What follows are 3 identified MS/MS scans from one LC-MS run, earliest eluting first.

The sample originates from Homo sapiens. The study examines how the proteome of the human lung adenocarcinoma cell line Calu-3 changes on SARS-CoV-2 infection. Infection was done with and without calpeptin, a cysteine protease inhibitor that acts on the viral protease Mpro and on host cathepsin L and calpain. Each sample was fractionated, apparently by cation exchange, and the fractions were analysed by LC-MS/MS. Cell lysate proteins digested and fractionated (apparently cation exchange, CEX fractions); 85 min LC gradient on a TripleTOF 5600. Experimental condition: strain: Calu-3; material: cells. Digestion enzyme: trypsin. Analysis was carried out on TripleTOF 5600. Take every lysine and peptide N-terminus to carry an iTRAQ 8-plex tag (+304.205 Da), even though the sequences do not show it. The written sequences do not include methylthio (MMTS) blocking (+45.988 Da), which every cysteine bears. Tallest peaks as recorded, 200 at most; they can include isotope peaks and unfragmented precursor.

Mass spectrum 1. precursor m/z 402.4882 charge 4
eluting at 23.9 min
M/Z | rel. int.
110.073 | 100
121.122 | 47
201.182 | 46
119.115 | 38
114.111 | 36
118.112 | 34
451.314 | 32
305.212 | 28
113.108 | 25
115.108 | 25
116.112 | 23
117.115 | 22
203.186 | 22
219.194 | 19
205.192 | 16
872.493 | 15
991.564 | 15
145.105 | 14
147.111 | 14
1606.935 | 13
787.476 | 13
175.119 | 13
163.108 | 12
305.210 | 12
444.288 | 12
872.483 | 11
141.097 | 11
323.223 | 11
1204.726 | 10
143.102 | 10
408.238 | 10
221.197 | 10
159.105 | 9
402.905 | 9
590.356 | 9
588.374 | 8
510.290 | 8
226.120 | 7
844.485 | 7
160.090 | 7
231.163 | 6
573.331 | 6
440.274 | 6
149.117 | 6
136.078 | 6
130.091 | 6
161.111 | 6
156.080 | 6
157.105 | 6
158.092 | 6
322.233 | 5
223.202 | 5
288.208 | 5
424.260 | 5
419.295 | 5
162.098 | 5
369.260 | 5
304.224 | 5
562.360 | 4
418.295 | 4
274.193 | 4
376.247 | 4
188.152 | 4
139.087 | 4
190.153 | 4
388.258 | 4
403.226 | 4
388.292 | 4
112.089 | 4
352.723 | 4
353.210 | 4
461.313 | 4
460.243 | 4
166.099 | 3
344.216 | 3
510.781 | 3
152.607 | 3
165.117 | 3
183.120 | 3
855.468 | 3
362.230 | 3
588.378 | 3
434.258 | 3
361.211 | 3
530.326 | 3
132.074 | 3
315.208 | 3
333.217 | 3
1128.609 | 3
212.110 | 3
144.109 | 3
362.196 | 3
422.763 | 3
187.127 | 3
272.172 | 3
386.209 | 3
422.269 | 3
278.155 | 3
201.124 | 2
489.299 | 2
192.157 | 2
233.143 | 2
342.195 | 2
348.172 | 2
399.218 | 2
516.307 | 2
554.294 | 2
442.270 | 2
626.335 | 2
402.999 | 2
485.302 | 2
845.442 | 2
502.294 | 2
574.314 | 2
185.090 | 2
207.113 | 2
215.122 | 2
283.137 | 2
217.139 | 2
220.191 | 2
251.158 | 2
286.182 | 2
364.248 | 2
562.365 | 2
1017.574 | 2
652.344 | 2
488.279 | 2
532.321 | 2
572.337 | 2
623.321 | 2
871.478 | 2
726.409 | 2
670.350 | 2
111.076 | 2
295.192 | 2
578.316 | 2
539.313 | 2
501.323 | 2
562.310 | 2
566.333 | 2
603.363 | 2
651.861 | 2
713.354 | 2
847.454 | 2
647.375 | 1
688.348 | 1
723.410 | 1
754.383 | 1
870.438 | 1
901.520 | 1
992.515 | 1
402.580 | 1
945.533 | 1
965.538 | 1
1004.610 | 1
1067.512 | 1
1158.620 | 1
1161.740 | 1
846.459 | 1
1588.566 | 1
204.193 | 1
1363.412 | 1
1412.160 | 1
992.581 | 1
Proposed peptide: REPQGFHK
Posterior probability: 99%
Lower-ranked matches: none
Monoisotopic mass: 1605.9201 Da
Precursor error: +2.2 ppm
Matched intensity: 45%
Cleavages seen: 6 of 7
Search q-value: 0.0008
Source protein: Cation-independent mannose-6-phosphate receptor (IGF2R, P11717)
Species: Homo sapiens
Order taken from the database: P3-Q4
What each peak is:
mz,ion
110.073,immonium H
111.076,immonium H M+1
113.108,tag reporter
114.111,tag reporter
115.108,tag reporter
116.112,tag reporter
117.115,tag reporter
118.112,tag reporter
119.115,tag reporter
121.122,tag reporter
231.163,b1++
286.182,y2-NH3++
305.212,intact tag
386.209,b7+++
408.238,b4++
451.314,y1+
461.313,b1+
510.290,b6++
562.360,a2+
572.337,b2-H2O+
573.331,b2-NH3+
588.378,y2+
590.356,b2+
855.468,b5-NH3+
872.493,b5+
1017.574,y6+
1128.609,y7-H2O+
1606.935,parent+

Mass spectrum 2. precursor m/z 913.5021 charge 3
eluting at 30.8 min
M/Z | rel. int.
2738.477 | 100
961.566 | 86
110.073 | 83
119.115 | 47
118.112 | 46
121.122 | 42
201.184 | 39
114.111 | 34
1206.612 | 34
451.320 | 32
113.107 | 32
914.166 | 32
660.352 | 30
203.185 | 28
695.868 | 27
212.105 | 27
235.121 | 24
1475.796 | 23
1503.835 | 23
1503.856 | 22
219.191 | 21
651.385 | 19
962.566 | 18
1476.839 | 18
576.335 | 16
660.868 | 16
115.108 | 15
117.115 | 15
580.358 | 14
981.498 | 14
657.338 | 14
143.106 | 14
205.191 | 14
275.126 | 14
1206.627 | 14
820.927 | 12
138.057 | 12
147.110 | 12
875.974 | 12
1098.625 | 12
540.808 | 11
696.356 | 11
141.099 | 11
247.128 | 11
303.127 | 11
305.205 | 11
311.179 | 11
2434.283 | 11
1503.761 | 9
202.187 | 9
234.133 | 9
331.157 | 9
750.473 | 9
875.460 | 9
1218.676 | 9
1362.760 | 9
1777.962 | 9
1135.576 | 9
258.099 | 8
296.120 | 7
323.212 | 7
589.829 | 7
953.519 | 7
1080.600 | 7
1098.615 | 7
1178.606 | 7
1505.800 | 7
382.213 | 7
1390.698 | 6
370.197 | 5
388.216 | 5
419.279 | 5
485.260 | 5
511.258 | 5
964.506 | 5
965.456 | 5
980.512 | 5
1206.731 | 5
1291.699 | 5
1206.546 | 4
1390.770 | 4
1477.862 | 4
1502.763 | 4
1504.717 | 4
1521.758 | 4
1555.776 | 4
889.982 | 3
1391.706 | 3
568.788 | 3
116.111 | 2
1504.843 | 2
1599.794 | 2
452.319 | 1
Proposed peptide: RDQNYPGAIAIHHPNVAEK
Posterior probability: 99%
Lower-ranked matches: none
Monoisotopic mass: 2737.4874 Da
Precursor error: -1.1 ppm
Matched intensity: 56%
Cleavages seen: 13 of 18
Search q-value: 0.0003
Source protein: Protease 1 (P15636)
Species: Achromobacter lyticus
Order taken from the database: R1-D2, Q3-Y5, P6-G7, P14-N15
What each peak is:
mz,ion
110.073,immonium H
113.107,tag reporter
114.111,tag reporter
115.108,tag reporter
116.111,tag reporter
117.115,tag reporter
118.112,tag reporter
119.115,tag reporter
121.122,tag reporter
451.320,y1+
485.260,internal IHHP
540.808,y7-H2O++
576.335,b2+
580.358,y2+
651.385,y3+
660.352,b9++
695.868,b10++
750.473,y4+
820.927,b12++
961.566,y6+
962.566,y6+ M+1
981.498,b5+
1080.600,y7-H2O+
1098.625,y7+
1135.576,b7+
1206.612,b8+
1218.676,y8-NH3+
1503.835,b11+
1504.843,b11+ M+1
1777.962,b13+
2738.477,parent+

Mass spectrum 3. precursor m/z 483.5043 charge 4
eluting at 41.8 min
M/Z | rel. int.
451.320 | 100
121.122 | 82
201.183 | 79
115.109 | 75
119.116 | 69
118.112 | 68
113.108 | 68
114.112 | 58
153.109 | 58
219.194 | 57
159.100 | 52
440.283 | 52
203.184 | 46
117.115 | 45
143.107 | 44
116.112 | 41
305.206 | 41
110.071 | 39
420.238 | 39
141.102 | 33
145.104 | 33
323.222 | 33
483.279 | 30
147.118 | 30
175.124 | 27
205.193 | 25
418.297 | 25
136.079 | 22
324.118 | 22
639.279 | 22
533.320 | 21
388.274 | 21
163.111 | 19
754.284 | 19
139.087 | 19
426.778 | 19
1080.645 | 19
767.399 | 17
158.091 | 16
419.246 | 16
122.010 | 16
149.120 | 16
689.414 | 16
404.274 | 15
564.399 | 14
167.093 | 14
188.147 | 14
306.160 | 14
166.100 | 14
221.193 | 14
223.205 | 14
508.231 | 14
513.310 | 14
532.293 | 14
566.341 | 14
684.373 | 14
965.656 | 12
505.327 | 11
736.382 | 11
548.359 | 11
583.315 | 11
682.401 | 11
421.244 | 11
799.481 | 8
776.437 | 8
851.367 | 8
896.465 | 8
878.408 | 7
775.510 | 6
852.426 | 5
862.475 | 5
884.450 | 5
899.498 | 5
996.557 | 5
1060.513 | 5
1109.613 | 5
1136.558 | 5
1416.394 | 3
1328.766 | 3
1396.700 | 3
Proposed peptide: DKLDPDMALCR
Posterior probability: 90%
Lower-ranked matches: none
Monoisotopic mass: 1929.9936 Da
Precursor error: -2.8 ppm
Matched intensity: 34%
Cleavages seen: 6 of 10
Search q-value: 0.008
Source protein: Procollagen-lysine,2-oxoglutarate 5-dioxygenase 2 (PLOD2, O00469)
Species: Homo sapiens
Order taken from the database: L3-D4, P5-D6, A8-L9, C10-R11
What each peak is:
mz,ion
113.108,tag reporter
114.112,tag reporter
115.109,tag reporter
116.112,tag reporter
117.115,tag reporter
118.112,tag reporter
119.116,tag reporter
121.122,tag reporter
158.091,y1-NH3+
324.118,y2+
420.238,b1+
421.244,b1+ M+1
426.778,b2++
508.231,y4+
639.279,y5+
851.367,y7+
1080.645,b4+